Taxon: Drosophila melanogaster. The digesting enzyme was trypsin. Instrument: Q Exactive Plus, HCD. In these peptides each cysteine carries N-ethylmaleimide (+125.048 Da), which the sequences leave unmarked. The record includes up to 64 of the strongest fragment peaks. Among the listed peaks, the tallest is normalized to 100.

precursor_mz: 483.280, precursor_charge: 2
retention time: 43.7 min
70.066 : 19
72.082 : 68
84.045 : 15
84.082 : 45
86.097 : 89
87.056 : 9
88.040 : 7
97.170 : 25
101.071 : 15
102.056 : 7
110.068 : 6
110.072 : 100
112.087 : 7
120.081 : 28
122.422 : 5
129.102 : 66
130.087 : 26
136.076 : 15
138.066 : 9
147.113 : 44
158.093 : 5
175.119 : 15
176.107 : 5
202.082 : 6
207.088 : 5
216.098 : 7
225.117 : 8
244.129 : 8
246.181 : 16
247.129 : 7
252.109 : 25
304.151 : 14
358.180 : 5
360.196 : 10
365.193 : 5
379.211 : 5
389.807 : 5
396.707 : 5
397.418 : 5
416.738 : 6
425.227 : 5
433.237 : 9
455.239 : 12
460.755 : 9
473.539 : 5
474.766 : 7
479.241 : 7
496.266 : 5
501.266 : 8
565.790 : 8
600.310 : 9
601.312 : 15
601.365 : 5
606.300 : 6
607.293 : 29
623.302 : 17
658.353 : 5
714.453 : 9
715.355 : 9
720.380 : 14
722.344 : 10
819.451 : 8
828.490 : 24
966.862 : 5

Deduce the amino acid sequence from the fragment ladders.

Neutral mass 964.545 Da (precursor m/z 483.280, 2+).

y series read C-terminus first; origin at water plus a proton (19.018):
y1 147.113: +128.095 = K
y2 246.181: +99.068 = V
y 601.365: +355.184 = residues left unassigned
y 714.453: +113.088 = L/I
y 828.490: +114.037 = N
Step from the final y ion to the whole peptide (MH+): 137.06 = H

b ladder from the N-terminus, baseline proton = 1.007:
b2 252.109: +251.102 = a gap that fits H + N (order open)
b3 365.193: +113.084 = L/I
b4 479.241: +114.048 = N
b5 607.293: +128.052 = Q
b6 720.380: +113.087 = L/I
b7 819.451: +99.071 = V
From the last b ion to the whole peptide (MH+, less water): 128.09 = K

The spectrum matches HNLNQIVK, whose calculated mass is 964.545 Da. The steps do not tell L from I, so the letters chosen there are not shown by the ladders.

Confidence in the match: near certain, 99%
Fragment assignments: V immonium = 72.082, Q-17 immonium = 84.045, K-17 immonium = 84.082, L/I immonium = 86.097, N immonium = 87.056, Q immonium = 101.071, H immonium = 110.072, y1-18 = 129.102, y1-17 = 130.087, y1 = 147.113, y2 = 246.181, b2 = 252.109, b5(2+) = 304.151, b3 = 365.193, prec-17(2+) = 474.766, b4 = 479.241, y5 = 601.365, b5 = 607.293, y6 = 714.453, b6 = 720.380, b7 = 819.451, y7 = 828.490